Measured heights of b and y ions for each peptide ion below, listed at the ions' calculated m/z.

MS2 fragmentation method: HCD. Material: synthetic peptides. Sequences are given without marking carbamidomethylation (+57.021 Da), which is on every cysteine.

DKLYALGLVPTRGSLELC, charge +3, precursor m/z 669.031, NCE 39
(179.05 100) [y1]
(244.13 10) [b2]
(292.13 19) [y2]
(296.16 1) [b5^2]
(352.70 1) [b6^2]
(357.21 11) [b3]
(381.21 1) [b7^2]
(421.18 1) [y3]
(516.76 1) [y9^2]
(520.28 3) [b4]
(591.31 5) [b5]
(704.40 2) [b6]
(743.41 2) [y14^2]
(761.42 9) [b7]
(834.41 1) [y7]
(857.48 1) [b16^2]
(874.50 5) [b8]
(935.46 1) [y8]
(973.57 1) [b9]
(1032.51 23) [y9]
(1131.58 1) [y10]
(1471.83 1) [b14]
(1584.91 1) [b15]
(1713.95 1) [b16]

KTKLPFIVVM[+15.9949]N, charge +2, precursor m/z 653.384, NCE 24
(133.06 14) [y1]
(230.15 5) [b2]
(280.10 100) [y2]
(379.16 57) [y3]
(464.30 15) [b8^2]
(471.33 53) [b4]
(478.23 29) [y4]
(513.84 18) [b9^2]
(568.38 3) [b5]
(587.36 71) [b10^2]
(591.32 7) [y5]
(715.45 7) [b6]
(738.39 2) [y6]
(828.53 43) [b7]
(835.44 49) [y7]
(927.60 58) [b8]
(948.52 8) [y8]
(1026.67 65) [b9]
(1076.62 5) [y9]
(1173.71 7) [b10]
(1177.66 9) [y10]

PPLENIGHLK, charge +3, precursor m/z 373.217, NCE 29
(147.11 21) [y1]
(195.11 7) [b2]
(199.13 8) [y3^2]
(227.64 8) [y4^2]
(260.20 39) [y2]
(284.18 6) [y5^2]
(308.20 23) [b3]
(397.26 21) [y3]
(429.73 2) [b8^2]
(437.24 82) [b4]
(454.28 100) [y4]
(462.27 8) [y8^2]
(510.80 13) [y9^2]
(551.28 92) [b5]
(567.36 23) [y5]
(664.37 12) [b6]
(681.40 15) [y6]
(721.39 6) [b7]
(810.45 28) [y7]
(858.45 1) [b8]
(923.53 18) [y8]

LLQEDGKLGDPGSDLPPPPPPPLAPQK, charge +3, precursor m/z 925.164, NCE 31
(147.11 4) [y1]
(227.18 7) [b2]
(275.17 2) [y2]
(355.23 7) [b3]
(372.22 23) [y3]
(375.73 6) [y7^2]
(424.26 19) [y8^2]
(443.26 4) [y4]
(472.78 37) [y9^2]
(484.28 4) [b4]
(521.31 74) [y10^2]
(556.35 1) [y5]
(569.83 52) [y11^2]
(599.30 4) [b5]
(612.32 1) [b12^2]
(618.36 100) [y12^2]
(653.40 4) [y6]
(655.83 1) [b13^2]
(656.33 2) [b6]
(713.35 8) [b14^2]
(750.45 16) [y7]
(769.89 2) [b15^2]
(784.42 5) [b7]
(818.41 3) [b16^2]
(847.50 38) [y8]
(866.94 1) [b17^2]
(897.50 8) [b8]
(944.56 55) [y9]
(954.53 3) [b9]
(1041.61 50) [y10]
(1069.55 26) [b10]
(1138.66 25) [y11]
(1166.61 3) [b11]
(1223.63 1) [b12]
(1235.71 10) [y12]
(1425.69 10) [b14]
(1538.77 21) [b15]

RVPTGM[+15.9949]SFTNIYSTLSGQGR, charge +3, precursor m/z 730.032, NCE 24
(175.12 10) [y1]
(232.14 6) [y2]
(256.18 11) [b2]
(360.20 9) [y3]
(417.22 43) [y4]
(484.74 7) [y9^2]
(497.24 15) [b9^2]
(504.25 74) [y5]
(554.27 23) [b10^2]
(610.81 100) [b11^2]
(617.34 31) [y6]
(658.33 9) [b6]
(692.34 42) [b12^2]
(718.38 34) [y7]
(735.86 9) [b13^2]
(786.38 8) [b14^2]
(805.42 62) [y8]
(892.43 16) [b8]
(968.48 65) [y9]
(993.48 12) [b9]
(1107.53 24) [b10]
(1220.61 15) [b11]

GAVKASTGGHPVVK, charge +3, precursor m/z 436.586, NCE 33
(129.07 12) [b2]
(147.11 48) [y1]
(221.65 12) [y4^2]
(228.13 12) [b3]
(246.18 57) [y2]
(290.18 8) [y5^2]
(318.70 4) [y6^2]
(336.69 1) [b8^2]
(345.25 9) [y3]
(347.21 11) [y7^2]
(397.73 18) [y8^2]
(427.27 12) [b5]
(433.73 58) [b10^2]
(441.25 16) [y9^2]
(442.30 100) [y4]
(476.76 19) [y10^2]
(482.25 17) [b11^2]
(514.30 7) [b6]
(531.79 34) [b12^2]
(540.81 33) [y11^2]
(579.36 5) [y5]
(581.32 10) [b13^2]
(590.35 8) [y12^2]
(615.35 1) [b7]
(636.38 5) [y6]
(672.37 2) [b8]
(693.40 27) [y7]
(729.39 22) [b9]
(794.45 11) [y8]
(866.45 15) [b10]
(881.48 12) [y9]
(952.52 13) [y10]

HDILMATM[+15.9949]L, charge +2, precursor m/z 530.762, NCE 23
(132.10 26) [y1]
(253.09 10) [b2]
(279.14 100) [y2]
(341.17 6) [b6^2]
(366.18 10) [b3]
(380.18 49) [y3]
(391.70 26) [b7^2]
(451.22 22) [y4]
(465.21 21) [b8^2]
(479.26 28) [b4]
(582.26 10) [y5]
(610.30 64) [b5]
(681.34 95) [b6]
(782.39 77) [b7]
(929.42 50) [b8]